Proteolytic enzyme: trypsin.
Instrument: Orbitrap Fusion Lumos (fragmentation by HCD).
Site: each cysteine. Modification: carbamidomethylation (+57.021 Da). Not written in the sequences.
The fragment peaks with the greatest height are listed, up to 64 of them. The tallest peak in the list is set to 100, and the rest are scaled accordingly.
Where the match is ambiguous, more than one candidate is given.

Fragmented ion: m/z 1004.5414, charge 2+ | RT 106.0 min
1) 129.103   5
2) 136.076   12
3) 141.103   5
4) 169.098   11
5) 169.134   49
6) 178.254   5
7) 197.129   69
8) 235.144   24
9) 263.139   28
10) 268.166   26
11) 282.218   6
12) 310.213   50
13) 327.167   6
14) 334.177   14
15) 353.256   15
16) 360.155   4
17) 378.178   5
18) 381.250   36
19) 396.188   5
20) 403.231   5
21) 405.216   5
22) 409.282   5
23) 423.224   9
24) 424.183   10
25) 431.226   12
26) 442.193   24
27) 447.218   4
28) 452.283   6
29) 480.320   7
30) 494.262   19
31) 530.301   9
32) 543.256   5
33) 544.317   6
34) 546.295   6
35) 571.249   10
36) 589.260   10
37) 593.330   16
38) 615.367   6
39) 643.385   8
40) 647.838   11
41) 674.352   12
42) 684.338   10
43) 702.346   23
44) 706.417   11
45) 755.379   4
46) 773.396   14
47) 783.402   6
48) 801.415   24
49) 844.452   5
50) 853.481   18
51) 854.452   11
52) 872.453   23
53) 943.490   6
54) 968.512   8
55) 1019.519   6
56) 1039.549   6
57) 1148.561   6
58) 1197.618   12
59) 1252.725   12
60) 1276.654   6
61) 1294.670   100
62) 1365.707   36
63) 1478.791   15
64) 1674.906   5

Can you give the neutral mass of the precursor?
(m/z − 1.00728) × 2 = 2007.068 Da.

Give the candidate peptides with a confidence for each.
1) VYAPVIAPGTADFLVAFEK (confidence 0.99)

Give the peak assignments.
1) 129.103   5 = y1-H2O
2) 136.076   12 = imm. Y
3) 141.103   5 = AP-CO internal
4) 169.098   11 = AP internal
5) 169.134   49 = PV-CO internal
6) 178.254   5 = unknown
7) 197.129   69 = PV internal
8) 235.144   24 = a2
9) 263.139   28 = b2
10) 268.166   26 = APV internal
11) 282.218   6 = unknown
12) 310.213   50 = PVI internal
13) 327.167   6 = APGT internal
14) 334.177   14 = b3
15) 353.256   15 = unknown
16) 360.155   4 = unknown
17) 378.178   5 = unknown
18) 381.250   36 = APVI internal
19) 396.188   5 = unknown
20) 403.231   5 = a4
21) 405.216   5 = y3-H2O
22) 409.282   5 = unknown
23) 423.224   9 = y3
24) 424.183   10 = unknown
25) 431.226   12 = b4
26) 442.193   24 = PGTAD internal
27) 447.218   4 = unknown
28) 452.283   6 = unknown
29) 480.320   7 = unknown
30) 494.262   19 = y4
31) 530.301   9 = b5
32) 543.256   5 = unknown
33) 544.317   6 = unknown
34) 546.295   6 = unknown
35) 571.249   10 = unknown
36) 589.260   10 = PGTADF internal
37) 593.330   16 = y5
38) 615.367   6 = unknown
39) 643.385   8 = b6
40) 647.838   11 = y12++
41) 674.352   12 = y13-H2O++
42) 684.338   10 = unknown
43) 702.346   23 = unknown
44) 706.417   11 = y6
45) 755.379   4 = unknown
46) 773.396   14 = unknown
47) 783.402   6 = unknown
48) 801.415   24 = unknown
49) 844.452   5 = unknown
50) 853.481   18 = y7
51) 854.452   11 = unknown
52) 872.453   23 = unknown
53) 943.490   6 = unknown
54) 968.512   8 = y8
55) 1019.519   6 = unknown
56) 1039.549   6 = y9
57) 1148.561   6 = unknown
58) 1197.618   12 = y11
59) 1252.725   12 = unknown
60) 1276.654   6 = y12-H2O
61) 1294.670   100 = y12
62) 1365.707   36 = y13
63) 1478.791   15 = y14
64) 1674.906   5 = y16

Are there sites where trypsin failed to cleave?
No, none.